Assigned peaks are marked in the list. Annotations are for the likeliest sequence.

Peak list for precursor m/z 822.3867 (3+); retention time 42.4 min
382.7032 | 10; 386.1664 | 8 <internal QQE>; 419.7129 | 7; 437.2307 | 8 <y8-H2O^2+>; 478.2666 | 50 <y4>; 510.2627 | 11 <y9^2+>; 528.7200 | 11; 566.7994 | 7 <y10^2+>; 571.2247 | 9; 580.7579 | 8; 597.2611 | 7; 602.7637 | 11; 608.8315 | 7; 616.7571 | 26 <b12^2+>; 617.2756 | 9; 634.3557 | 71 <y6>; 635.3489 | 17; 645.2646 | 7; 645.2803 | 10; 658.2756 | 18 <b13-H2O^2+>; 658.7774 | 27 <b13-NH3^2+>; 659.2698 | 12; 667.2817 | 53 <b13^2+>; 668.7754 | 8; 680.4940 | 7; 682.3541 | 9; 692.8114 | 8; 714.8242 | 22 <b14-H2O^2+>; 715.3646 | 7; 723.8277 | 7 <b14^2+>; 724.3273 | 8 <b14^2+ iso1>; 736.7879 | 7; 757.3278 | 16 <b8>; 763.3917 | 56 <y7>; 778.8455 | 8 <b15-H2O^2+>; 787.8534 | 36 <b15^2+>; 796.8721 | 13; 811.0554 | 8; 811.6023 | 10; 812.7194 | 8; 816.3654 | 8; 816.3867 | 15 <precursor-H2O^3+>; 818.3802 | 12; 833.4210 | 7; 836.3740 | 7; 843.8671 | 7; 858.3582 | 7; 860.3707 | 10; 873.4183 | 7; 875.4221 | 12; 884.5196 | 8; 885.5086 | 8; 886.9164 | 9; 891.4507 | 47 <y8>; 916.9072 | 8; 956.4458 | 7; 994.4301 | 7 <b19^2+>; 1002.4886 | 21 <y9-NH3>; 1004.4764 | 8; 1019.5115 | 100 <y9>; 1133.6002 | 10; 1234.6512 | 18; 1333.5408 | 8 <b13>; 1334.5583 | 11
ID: SGVSHSAMTDMQTIQQEGVTTTR (0.90)
Modifications: none
Formula: C98H165N31O39S2
Monoisotopic mass: 2464.1322 Da
Precursor mass error: +2.4 ppm
Explained intensity: 62%
Observed mass: 2464.138 Da
Stretches of unproven order: S1-M8, T9-Q12, G18-V19, T20-R23

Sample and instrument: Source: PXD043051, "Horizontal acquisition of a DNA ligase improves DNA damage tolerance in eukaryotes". The sample was obtained from Adineta vaga. Sample details: material: whole animal soluble protein extract. Digestion of the proteins employed trypsin. What were the spectra measured on? timsTOF Pro.